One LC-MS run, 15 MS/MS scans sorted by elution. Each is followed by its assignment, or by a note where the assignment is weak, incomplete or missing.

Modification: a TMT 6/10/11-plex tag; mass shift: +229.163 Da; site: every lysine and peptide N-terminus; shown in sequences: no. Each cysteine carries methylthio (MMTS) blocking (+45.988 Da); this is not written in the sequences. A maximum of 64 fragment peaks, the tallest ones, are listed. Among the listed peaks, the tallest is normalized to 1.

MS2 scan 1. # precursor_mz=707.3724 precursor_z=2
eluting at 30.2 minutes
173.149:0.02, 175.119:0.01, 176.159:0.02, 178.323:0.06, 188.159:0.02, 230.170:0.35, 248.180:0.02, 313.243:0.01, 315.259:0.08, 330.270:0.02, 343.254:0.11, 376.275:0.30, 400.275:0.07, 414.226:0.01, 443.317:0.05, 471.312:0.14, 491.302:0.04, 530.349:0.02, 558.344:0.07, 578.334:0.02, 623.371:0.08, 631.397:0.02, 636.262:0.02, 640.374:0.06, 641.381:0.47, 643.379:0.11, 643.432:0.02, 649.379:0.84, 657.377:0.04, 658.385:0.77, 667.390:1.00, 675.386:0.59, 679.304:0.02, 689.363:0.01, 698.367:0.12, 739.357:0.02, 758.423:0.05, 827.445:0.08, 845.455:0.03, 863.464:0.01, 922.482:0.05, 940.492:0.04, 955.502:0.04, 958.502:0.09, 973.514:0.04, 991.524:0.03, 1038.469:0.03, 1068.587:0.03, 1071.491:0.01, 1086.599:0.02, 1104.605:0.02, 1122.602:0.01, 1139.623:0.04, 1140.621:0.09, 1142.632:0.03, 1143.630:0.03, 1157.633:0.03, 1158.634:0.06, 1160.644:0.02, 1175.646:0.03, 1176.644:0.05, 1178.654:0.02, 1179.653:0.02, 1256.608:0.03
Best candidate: LGAST(+79.97)PSDK - high, 99%
Explained intensity: 52%
Protein: BMP-2-inducible protein kinase (Bmp2k, Q91Z96)
Explained peaks:
376.275	y1
491.302	y2
578.334	y3
675.386	y4
1071.491	y8
343.254	b1
400.275	b2
471.312	b3
558.344	b4
739.357	b5
1038.469	b8
657.377	y4-H2O
758.423	y5-H3PO4
845.455	y6-H3PO4
973.514	y8-H3PO4
641.381	b5-H3PO4
940.492	b8-H3PO4
315.259	a1
443.317	a3
530.349	a4
658.385	precursor-H3PO4++
698.367	precursor-H2O++
230.170	intact tag

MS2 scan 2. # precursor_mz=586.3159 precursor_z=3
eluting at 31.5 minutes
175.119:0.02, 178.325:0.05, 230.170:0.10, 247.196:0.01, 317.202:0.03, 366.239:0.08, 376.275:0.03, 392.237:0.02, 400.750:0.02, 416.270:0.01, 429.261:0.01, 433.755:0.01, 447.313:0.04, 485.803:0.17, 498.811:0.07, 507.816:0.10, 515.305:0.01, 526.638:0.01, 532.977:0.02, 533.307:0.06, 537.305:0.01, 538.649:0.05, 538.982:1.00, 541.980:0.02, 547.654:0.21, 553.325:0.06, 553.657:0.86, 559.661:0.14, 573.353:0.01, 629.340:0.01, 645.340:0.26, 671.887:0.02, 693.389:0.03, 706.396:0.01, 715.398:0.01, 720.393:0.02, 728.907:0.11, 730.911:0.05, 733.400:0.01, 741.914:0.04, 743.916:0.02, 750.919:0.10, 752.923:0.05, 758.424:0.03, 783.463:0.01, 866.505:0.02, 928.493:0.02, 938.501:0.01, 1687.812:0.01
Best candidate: SVNDLTS(+79.97)QRAK - fairly high, 95%
Explained intensity: 39%
Protein: Myosin-7 (Myh7, Q91Z83)
Explained peaks:
376.275	y1
447.313	y2
366.239	y4++
317.202	b1
416.270	b2
645.340	b4
758.424	b5
400.750	y5-H3PO4++
507.816	y7-H3PO4++
671.887	y10-H3PO4++
928.493	b7-H3PO4
553.657	precursor-H3PO4+++
230.170	intact tag

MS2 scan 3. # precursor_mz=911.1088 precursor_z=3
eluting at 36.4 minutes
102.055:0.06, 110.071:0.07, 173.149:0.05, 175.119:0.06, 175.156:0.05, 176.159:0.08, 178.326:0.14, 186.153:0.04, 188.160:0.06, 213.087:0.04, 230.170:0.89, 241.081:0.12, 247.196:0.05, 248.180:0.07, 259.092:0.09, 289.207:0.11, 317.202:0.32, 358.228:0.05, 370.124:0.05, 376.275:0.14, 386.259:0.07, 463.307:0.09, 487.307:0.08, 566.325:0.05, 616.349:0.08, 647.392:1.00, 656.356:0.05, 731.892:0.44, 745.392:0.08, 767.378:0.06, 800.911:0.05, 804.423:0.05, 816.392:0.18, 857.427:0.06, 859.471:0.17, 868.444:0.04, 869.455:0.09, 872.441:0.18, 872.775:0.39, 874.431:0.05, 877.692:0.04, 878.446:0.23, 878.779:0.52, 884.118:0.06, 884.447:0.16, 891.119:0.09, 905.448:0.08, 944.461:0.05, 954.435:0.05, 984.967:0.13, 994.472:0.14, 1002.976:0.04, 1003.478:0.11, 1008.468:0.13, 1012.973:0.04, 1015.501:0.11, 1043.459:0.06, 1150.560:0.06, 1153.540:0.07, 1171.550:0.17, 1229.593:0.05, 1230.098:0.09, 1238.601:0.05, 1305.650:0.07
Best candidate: SPGANSNSASS(+79.97)PKCPDPSSK - fairly high, 85%; or SPGANSNSAS(+79.97)SPKCPDPSSK - very low, 15%
The fragments leave the site open.
Explained intensity: 57%
Protein: Nascent polypeptide-associated complex subunit alpha, muscle-specific form (Naca, P70670)
Explained peaks under the best match:
376.275	y1
463.307	y2
647.392	y4
859.471	y6
1008.468	y7
731.892	y9++
317.202	b1
656.356	b5
857.427	b7
944.461	b8
1015.501	b9
745.392	y5-NH3
1171.550	b11-H3PO4
289.207	a1
386.259	a2
878.446	precursor-H3PO4+++
816.392	PKCPD internal
230.170	intact tag
878.779	precursor-H3PO4+++ iso1

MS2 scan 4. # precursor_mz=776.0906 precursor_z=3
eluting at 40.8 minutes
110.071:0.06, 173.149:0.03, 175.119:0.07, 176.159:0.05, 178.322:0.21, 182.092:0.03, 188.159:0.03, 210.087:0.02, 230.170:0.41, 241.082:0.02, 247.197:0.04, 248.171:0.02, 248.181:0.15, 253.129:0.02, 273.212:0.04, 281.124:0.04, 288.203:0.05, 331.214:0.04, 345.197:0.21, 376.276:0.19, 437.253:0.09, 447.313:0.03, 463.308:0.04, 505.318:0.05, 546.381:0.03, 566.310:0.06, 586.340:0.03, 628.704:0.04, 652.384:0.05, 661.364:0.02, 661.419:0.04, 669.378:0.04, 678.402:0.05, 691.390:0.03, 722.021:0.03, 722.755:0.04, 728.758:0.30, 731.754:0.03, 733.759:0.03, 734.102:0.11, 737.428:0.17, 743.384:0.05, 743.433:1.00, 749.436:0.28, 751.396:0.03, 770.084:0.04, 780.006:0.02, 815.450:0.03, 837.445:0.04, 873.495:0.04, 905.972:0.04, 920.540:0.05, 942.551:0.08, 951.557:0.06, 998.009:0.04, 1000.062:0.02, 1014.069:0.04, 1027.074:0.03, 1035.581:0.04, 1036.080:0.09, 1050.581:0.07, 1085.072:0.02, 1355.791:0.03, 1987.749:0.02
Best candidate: DGLALEKTS(+79.97)PDREK - fairly high, 85%; or DGLALEKT(+79.97)SPDREK - very low, 5%
The fragments leave the site open.
Explained intensity: 45%
Protein: Arginine/serine-rich coiled-coil protein 2 (Rsrc2, S4R2L4)
Explained peaks under the best match:
376.276	y1
505.318	y2
661.419	y3
331.214	y3++
873.495	y5
437.253	y5++
661.364	y13+++
345.197	b1
586.340	b4
942.551	y13-H3PO4++
1355.791	b9-H3PO4
678.402	b9-H3PO4++
743.433	precursor-H3PO4+++
770.084	precursor-H2O+++
230.170	intact tag

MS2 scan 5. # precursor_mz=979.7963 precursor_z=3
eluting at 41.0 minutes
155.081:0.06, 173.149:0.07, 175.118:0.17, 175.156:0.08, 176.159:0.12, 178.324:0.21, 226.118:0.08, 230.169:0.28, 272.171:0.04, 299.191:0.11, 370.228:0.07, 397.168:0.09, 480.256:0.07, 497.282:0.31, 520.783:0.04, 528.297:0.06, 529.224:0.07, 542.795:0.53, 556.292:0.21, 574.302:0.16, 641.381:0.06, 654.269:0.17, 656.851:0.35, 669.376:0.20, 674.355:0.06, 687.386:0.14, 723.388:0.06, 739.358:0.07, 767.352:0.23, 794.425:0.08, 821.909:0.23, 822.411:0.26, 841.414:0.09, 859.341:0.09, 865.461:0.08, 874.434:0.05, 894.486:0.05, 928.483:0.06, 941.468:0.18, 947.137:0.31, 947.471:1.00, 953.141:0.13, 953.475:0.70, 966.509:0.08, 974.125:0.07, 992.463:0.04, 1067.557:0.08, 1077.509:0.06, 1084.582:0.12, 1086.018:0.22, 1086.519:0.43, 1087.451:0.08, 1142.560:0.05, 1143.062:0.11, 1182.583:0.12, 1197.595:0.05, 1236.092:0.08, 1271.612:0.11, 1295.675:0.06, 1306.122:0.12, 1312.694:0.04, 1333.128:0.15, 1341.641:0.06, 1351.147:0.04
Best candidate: S(+79.97)AGELPGATSDTNDIDTTAASRPGPAR - fairly high, 90%
Explained intensity: 68%
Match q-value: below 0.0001
Protein: SH2B adapter protein 3 (Sh2b3, O09039)
Explained peaks:
175.118	y1
497.282	y5
1084.582	y11
542.795	y11++
1312.694	y13
656.851	y13++
821.909	y16++
1086.018	y22++
1142.560	y23++
397.168	b1
654.269	b4
767.352	b5
992.463	b8
480.256	y5-NH3
723.388	y7-NH3
794.425	y8-NH3
865.461	y9-NH3
966.509	y10-NH3
1067.557	y11-NH3
1182.583	y12-NH3
1295.675	y13-NH3
1077.509	y22-NH3++
370.228	b2-H3PO4
556.292	b4-H3PO4
669.376	b5-H3PO4
894.486	b8-H3PO4
1197.595	b11-H3PO4
739.358	a5
947.137	precursor-H3PO4+++
974.125	precursor-NH3+++
155.081	PG internal
226.118	PGA internal
529.224	PGATSD internal
230.169	intact tag
822.411	y16++ iso1
947.471	precursor-H3PO4+++ iso1
1086.519	y22++ iso1
1143.062	y23++ iso1

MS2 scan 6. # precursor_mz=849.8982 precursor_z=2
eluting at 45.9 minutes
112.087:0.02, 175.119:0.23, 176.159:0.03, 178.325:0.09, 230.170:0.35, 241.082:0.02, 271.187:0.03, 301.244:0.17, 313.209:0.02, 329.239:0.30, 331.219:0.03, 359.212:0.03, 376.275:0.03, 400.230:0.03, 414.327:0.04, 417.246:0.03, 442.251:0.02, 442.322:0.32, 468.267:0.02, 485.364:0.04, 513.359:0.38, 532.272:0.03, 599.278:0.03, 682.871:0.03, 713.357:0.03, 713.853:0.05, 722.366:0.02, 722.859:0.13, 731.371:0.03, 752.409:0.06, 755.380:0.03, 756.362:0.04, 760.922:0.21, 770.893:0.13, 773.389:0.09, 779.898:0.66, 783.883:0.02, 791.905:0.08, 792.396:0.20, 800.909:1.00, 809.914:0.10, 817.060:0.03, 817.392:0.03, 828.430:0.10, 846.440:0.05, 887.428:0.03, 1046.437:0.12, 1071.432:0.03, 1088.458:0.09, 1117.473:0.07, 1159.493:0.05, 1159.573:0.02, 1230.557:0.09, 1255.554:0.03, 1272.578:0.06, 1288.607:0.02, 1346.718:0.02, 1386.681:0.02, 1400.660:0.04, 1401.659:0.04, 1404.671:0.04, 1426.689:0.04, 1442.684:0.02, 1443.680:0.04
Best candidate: VLAPCS(+79.97)PSEERR - fairly high, 95%
Explained intensity: 55%
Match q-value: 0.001
Protein: Kinase (Itpkb, B2RXC2)
Explained peaks:
175.119	y1
331.219	y2
773.389	y6
329.239	b1
442.322	b2
513.359	b3
313.209	y2-H2O
442.251	y3-H2O
755.380	y6-H2O
756.362	y6-NH3
1088.458	y9-H3PO4
1159.493	y10-H3PO4
1272.578	y11-H3PO4
828.430	b6-H3PO4
1426.689	b11-H3PO4
713.853	b11-H3PO4++
301.244	a1
414.327	a2
485.364	a3
800.909	precursor-H3PO4++
599.278	PSEER internal
112.087	imm(R-NH3)
230.170	intact tag

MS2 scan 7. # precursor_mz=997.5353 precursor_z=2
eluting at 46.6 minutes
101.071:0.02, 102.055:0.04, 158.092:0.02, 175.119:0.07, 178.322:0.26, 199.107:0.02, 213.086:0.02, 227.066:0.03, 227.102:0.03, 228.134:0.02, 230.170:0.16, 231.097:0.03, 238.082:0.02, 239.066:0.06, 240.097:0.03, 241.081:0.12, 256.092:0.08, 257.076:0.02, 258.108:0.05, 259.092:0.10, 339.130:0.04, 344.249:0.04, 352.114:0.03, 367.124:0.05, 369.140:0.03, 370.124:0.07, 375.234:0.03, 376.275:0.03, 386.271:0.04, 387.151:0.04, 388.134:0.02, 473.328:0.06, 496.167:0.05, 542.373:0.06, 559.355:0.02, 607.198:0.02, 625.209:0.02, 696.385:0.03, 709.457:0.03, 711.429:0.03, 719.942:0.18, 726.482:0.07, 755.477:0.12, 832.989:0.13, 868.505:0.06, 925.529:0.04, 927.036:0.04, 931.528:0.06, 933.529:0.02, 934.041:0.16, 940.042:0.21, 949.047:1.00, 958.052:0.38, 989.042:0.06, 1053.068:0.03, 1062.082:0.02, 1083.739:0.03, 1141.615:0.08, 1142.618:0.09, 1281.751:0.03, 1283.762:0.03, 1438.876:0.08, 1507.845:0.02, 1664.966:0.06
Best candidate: RQGLAETSS(+79.97)PVAISLR - medium, 70%; or RQGLAETS(+79.97)SPVAISLR - very low, 10%; or RQGLAET(+79.97)SSPVAISLR - very low, 10%
The fragments leave the site open.
Protein: Pericentriolar material 1 protein (Pcm1, Q9R0L6)
Explained peaks under the best match:
175.119	y1
375.234	y3
559.355	y5
386.271	b1
755.477	b5
158.092	y1-NH3
1141.615	b9-H3PO4
101.071	imm(Q)
102.055	imm(E)
230.170	intact tag
1142.618	b9-H3PO4 iso1

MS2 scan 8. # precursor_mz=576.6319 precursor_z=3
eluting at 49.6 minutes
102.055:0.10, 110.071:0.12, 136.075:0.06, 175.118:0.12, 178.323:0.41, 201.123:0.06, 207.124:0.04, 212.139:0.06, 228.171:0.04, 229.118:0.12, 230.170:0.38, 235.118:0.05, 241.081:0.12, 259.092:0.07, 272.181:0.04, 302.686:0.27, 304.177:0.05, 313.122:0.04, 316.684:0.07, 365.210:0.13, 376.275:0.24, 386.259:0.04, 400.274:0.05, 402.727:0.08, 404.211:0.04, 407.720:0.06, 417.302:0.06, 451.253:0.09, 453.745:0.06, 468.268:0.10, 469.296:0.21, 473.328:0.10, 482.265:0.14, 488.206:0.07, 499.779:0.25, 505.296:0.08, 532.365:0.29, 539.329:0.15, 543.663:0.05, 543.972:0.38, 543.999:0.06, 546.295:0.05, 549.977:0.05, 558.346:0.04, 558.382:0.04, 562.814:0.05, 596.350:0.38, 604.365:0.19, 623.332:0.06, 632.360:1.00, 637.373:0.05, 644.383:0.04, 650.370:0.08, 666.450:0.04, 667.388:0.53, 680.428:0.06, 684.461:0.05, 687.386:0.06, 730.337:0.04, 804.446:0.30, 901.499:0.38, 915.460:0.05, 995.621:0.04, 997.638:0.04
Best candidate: GLS(+79.97)YPPHAGPGPLR - high, 99%
Explained intensity: 57%
Protein: LEM domain-containing protein 2 (Lemd2, Q6DVA0)
Explained peaks:
175.118	y1
539.329	y5
596.350	y6
667.388	y7
804.446	y8
402.727	y8++
901.499	y9
451.253	y9++
499.779	y10++
400.274	b2
730.337	b4
469.296	b3-H3PO4
632.360	b4-H3PO4
482.265	b7-H3PO4++
546.295	b9-H3PO4++
623.332	b11-H3PO4++
543.972	precursor-H3PO4+++
207.124	PH-CO internal
235.118	PH internal
110.071	imm(H)
136.075	imm(Y)
230.170	intact tag

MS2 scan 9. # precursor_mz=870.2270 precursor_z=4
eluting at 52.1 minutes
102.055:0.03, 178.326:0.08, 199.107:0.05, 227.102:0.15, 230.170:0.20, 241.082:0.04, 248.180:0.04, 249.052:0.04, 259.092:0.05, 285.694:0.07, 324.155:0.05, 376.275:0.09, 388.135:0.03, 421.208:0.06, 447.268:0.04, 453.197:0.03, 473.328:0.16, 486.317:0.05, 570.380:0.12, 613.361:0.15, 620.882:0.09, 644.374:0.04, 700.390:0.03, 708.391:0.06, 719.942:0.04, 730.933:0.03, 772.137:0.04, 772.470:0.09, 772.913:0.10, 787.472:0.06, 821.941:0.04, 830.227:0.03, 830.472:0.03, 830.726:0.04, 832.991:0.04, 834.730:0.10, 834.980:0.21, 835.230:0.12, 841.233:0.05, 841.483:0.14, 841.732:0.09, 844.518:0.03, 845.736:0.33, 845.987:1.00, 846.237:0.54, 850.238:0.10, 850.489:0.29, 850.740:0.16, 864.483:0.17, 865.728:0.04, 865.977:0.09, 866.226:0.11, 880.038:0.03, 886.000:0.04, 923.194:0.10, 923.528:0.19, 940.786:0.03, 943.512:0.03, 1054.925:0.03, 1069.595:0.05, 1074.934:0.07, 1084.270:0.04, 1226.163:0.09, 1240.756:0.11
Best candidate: RGTS(+79.97)PVTQVKDETTAQPLNLSSRPK - medium, 75%; or RGT(+79.97)SPVTQVKDETTAQPLNLSSRPK - very low, 10%; or RGTSPVT(+79.97)QVKDETTAQPLNLSSRPK - very low, 5%
The fragments leave the site open.
Protein: Transcription factor SOX-6 (Sox6, P40645)
Explained peaks under the best match:
376.275	y1
473.328	y2
1240.756	y9
620.882	y9++
886.000	y14++
943.512	y15++
923.194	y21+++
613.361	b4-H3PO4
845.736	precursor-H3PO4++++
865.728	precursor-H2O++++
865.977	precursor-NH3++++
102.055	imm(E)
230.170	intact tag
845.987	precursor-H3PO4++++ iso1
846.237	precursor-H3PO4++++ iso2
866.226	precursor-NH3++++ iso1
923.528	y21+++ iso1

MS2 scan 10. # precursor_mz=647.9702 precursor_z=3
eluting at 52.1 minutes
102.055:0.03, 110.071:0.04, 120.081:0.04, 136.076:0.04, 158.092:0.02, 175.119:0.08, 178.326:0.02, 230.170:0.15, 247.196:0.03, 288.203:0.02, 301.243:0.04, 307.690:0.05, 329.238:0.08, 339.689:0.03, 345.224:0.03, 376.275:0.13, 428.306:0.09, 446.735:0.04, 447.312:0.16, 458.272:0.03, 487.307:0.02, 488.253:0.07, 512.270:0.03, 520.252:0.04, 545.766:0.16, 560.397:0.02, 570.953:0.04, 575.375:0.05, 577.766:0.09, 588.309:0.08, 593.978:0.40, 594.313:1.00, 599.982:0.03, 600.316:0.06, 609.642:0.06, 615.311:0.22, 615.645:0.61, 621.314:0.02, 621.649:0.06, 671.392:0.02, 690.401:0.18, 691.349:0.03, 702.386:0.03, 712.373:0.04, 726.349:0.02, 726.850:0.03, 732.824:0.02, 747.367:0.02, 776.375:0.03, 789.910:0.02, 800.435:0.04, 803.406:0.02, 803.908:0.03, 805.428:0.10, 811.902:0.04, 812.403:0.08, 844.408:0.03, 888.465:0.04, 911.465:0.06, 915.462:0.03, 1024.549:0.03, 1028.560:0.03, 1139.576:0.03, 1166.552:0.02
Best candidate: VVFDDT(+79.97)YDRSM(+15.99)LR - high, 98%
Explained intensity: 27%
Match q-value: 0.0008
Protein: Carbonic anhydrase 3 (Ca3, P16015)
Explained peaks:
175.119	y1
288.203	y2
339.689	y5++
329.238	b1
428.306	b2
575.375	b3
690.401	b4
805.428	b5
158.092	y1-NH3
458.272	y4-CH4SO
307.690	y5-CH4SO++
776.375	y6-NH3
520.252	y8-H3PO4++
577.766	y9-H3PO4++
888.465	b6-H3PO4
1166.552	b8-H3PO4
301.243	a1
615.311	precursor-H3PO4+++
120.081	imm(F)
136.076	imm(Y)
230.170	intact tag

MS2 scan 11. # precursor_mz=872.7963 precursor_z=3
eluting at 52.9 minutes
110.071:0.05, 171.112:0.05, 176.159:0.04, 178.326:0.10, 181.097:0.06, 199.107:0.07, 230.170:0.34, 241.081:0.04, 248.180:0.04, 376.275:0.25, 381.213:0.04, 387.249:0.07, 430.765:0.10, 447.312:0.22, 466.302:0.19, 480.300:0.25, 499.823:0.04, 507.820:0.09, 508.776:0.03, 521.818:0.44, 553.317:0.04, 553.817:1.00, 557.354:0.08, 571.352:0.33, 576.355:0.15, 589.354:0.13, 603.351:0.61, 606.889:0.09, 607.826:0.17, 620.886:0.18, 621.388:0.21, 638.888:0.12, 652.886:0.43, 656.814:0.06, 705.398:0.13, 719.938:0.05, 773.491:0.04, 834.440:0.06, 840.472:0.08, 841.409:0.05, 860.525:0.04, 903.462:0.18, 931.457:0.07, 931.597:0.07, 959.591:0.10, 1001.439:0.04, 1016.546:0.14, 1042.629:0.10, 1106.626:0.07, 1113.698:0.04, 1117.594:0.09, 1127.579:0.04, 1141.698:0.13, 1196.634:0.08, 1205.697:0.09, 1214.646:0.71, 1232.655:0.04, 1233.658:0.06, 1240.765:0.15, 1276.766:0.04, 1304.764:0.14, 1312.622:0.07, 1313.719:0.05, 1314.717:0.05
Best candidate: KGESVM(+15.99)VVPTLS(+79.97)EEEAK - high, 99%
Explained intensity: 70%
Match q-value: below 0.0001
Protein: Peroxiredoxin-6 (Prdx6, O08709)
Explained peaks:
376.275	y1
447.312	y2
576.355	y3
705.398	y4
834.440	y5
1001.439	y6
1312.622	y9
656.814	y9++
773.491	b3
387.249	b3++
860.525	b4
430.765	b4++
959.591	b5
480.300	b5++
1106.626	b6
553.817	b6++
1205.697	b7
603.351	b7++
1304.764	b8
652.886	b8++
903.462	y6-H3PO4
1016.546	y7-H3PO4
508.776	y7-H3PO4++
1117.594	y8-H3PO4
1214.646	y9-H3PO4
607.826	y9-H3PO4++
1313.719	y10-H3PO4
1042.629	b6-CH4SO
1141.698	b7-CH4SO
1240.765	b8-CH4SO
931.597	a5
1276.766	a8
171.112	PT-CO internal
181.097	PT-H2O internal
199.107	PT internal
230.170	intact tag
1314.717	y10-H3PO4 iso1

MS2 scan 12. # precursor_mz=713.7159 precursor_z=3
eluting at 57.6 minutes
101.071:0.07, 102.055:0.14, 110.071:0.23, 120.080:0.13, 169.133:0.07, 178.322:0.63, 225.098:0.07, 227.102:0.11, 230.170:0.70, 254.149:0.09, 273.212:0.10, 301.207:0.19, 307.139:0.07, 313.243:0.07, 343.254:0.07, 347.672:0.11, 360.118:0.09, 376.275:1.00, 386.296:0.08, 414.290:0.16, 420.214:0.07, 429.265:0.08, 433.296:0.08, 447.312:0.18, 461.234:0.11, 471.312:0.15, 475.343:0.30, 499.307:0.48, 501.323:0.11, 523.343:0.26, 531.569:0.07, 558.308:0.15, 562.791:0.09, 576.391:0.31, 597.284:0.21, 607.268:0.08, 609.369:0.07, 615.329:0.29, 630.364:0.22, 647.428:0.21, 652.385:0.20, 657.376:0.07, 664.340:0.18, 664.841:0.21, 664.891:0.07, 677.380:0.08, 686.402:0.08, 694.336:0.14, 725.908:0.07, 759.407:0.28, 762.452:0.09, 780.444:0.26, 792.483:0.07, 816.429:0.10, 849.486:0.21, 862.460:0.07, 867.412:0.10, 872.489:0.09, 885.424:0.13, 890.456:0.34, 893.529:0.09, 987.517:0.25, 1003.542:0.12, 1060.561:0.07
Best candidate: SS(+79.97)LPPVLGTESDATVK - medium, 80%; or S(+79.97)SLPPVLGTESDATVK - very low, 20%
The fragments leave the site open.
Protein: Myosin light chain kinase, smooth muscle (Mylk, Q6PDN3)
Explained peaks under the best match:
376.275	y1
475.343	y2
576.391	y3
647.428	y4
762.452	y5
849.486	y6
597.284	b3
694.336	b4
890.456	b6
1003.542	b7
1060.561	b8
499.307	b3-H3PO4
792.483	b6-H3PO4
862.460	a6
102.055	imm(E)
230.170	intact tag

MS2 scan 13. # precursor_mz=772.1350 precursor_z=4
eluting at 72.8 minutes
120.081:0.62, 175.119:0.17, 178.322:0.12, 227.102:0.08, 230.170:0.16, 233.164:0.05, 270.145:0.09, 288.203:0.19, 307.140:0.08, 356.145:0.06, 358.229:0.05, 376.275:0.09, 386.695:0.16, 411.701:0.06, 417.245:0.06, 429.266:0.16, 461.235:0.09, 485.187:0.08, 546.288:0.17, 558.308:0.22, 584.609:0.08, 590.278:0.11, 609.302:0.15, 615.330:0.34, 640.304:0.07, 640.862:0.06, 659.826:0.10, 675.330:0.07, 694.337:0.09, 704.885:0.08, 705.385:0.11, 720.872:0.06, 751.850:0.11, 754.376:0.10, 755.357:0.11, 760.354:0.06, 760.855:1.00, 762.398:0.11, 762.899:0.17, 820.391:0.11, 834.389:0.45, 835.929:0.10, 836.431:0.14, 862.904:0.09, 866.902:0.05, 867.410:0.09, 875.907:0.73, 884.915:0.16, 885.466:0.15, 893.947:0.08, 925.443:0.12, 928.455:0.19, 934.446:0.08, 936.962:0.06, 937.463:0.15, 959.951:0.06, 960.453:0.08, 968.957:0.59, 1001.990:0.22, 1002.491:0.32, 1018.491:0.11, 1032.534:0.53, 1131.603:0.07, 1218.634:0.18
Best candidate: NKY(+79.97)GSETSDFTVSVFIPEEELR - fairly high, 95%
Explained intensity: 62%
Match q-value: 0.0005
Protein: Myomesin-1 (Myom1, Q62234)
Explained peaks:
175.119	y1
288.203	y2
417.245	y3
546.288	y4
675.330	y5
386.695	y6++
885.466	y7
1032.534	y8
1131.603	y9
1218.634	y10
609.302	b6++
659.826	b7++
760.855	b9++
834.389	b10++
884.915	b11++
934.446	b12++
754.376	y6-H2O
755.357	y6-NH3
694.337	b8-H2O++
751.850	b9-H2O++
875.907	b11-H2O++
925.443	b12-H2O++
968.957	b13-H2O++
1018.491	b14-H2O++
227.102	PE internal
356.145	PEE internal
485.187	PEEE internal
120.081	imm(F)
230.170	intact tag

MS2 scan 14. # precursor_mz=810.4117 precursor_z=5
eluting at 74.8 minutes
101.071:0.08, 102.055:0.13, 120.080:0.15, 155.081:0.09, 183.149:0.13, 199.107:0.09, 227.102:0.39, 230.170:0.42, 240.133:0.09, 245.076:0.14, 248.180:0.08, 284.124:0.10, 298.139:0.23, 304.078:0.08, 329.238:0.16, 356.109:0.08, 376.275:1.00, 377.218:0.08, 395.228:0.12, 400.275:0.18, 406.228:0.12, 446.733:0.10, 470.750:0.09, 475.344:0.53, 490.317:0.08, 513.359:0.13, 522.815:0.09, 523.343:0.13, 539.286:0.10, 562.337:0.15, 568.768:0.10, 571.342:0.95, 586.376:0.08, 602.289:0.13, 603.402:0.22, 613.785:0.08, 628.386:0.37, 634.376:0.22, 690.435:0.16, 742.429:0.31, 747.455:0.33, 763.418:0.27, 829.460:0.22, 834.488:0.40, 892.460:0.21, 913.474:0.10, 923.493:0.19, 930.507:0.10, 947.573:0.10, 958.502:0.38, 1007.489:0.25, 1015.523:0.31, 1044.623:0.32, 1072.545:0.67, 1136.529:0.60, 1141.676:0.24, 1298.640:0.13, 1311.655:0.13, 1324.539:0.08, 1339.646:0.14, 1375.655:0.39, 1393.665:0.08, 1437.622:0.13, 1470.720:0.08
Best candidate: VALDNSEGGPEATPSGETRLS(+79.97)LPGCLPPLSGSQVK - low, 40%; or VALDNSEGGPEATPS(+79.97)GETRLSLPGCLPPLSGSQVK - very low, 35%; or VALDNSEGGPEATPSGET(+79.97)RLSLPGCLPPLSGSQVK - very low, 15%; or VALDNSEGGPEAT(+79.97)PSGETRLSLPGCLPPLSGSQVK - very low, 10%
The fragments leave the site open.
Protein: R3H domain-containing protein 4 (R3hdm4, Q4VBF2)
Explained peaks under the best match:
376.275	y1
475.344	y2
603.402	y3
690.435	y4
747.455	y5
834.488	y6
947.573	y7
1044.623	y8
522.815	y8++
1141.676	y9
571.342	y9++
329.238	b1
400.275	b2
513.359	b3
628.386	b4
742.429	b5
829.460	b6
958.502	b7
1015.523	b8
1072.545	b9
1298.640	b11
1470.720	b13
586.376	y3-NH3
562.337	y9-H2O++
930.507	a7
155.081	GP internal
199.107	TP internal
227.102	PE internal
284.124	GPE internal
298.139	PEA internal
304.078	PGC internal
395.228	PPLS internal
101.071	imm(Q)
102.055	imm(E)
230.170	intact tag

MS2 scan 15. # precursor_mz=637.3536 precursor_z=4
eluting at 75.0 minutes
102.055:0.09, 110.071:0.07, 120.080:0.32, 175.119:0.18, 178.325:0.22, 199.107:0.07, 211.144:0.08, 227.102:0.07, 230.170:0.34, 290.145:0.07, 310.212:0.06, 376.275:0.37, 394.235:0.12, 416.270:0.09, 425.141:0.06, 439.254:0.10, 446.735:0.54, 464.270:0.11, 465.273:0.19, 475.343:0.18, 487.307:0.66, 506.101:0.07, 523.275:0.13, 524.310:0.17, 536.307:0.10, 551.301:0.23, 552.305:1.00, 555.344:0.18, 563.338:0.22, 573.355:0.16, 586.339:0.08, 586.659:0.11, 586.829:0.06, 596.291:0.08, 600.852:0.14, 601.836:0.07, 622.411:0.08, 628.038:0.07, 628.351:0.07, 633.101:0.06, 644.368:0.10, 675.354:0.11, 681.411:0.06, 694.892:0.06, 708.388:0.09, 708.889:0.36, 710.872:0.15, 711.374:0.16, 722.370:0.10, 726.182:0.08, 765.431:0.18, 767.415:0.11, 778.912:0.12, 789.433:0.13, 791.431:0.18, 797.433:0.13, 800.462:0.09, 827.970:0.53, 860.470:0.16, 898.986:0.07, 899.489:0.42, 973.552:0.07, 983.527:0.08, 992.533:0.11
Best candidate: SVFPEAIIIRPSDIFGREDR - fairly high, 90%
Explained intensity: 35%
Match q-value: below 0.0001
Protein: NADH dehydrogenase [ubiquinone] 1 alpha subcomplex subunit 9, mitochondrial (Ndufa9, Q9DC69)
Explained peaks:
175.119	y1
290.145	y2
446.735	y7++
596.291	y10++
586.659	y15+++
992.533	y17++
416.270	b2
563.338	b3
789.433	b5
860.470	b6
973.552	b7
827.970	b13++
791.431	b19+++
722.370	y12-NH3++
778.912	y13-NH3++
983.527	y17-H2O++
633.101	precursor-NH3++++
524.310	PEAII internal
102.055	imm(E)
120.080	imm(F)
230.170	intact tag

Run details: The specimen is from Mus musculus. The proteins had been digested by trypsin. MS used: Orbitrap Fusion Lumos.